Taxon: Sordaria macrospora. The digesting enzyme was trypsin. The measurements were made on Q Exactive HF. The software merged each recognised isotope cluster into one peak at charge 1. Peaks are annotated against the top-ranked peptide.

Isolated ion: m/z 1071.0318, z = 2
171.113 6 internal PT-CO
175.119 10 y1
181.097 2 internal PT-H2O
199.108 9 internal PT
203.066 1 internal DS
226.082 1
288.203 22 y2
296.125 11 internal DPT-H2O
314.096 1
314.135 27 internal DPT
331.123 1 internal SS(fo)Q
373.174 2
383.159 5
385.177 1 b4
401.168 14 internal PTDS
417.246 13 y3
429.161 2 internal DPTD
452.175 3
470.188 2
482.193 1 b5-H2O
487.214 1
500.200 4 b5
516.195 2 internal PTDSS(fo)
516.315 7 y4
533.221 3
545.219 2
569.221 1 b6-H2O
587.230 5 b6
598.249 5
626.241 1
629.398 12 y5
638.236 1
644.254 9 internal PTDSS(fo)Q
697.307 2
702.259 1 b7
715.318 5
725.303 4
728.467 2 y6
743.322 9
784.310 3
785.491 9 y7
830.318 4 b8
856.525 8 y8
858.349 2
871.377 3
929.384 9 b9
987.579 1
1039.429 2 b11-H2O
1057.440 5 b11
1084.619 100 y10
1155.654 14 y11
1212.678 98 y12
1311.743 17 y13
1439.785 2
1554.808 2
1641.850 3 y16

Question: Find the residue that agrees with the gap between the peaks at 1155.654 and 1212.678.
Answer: The separation is 57.024, consistent with glycine (G) at residue mass 57.021.

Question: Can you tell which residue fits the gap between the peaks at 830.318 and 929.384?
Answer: Peak-to-peak difference 99.066; matches valine (V), residue mass 99.068.

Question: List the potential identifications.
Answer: ADPTDSS(fo)QVGAPMAGVLVELR
Estimated confidence: 0.90

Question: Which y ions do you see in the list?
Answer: y1, y2, y3, y4, y5, y6, y7, y8, y10, y11, y12, y13 and y16.

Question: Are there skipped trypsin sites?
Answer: None present.

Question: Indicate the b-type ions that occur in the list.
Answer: b4, b5, b6, b7, b8, b9 and b11.

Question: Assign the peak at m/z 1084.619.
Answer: Assignment for m/z 1084.619: y10, i.e. the last 10 residues (PMAGVLVELR), charge 1+.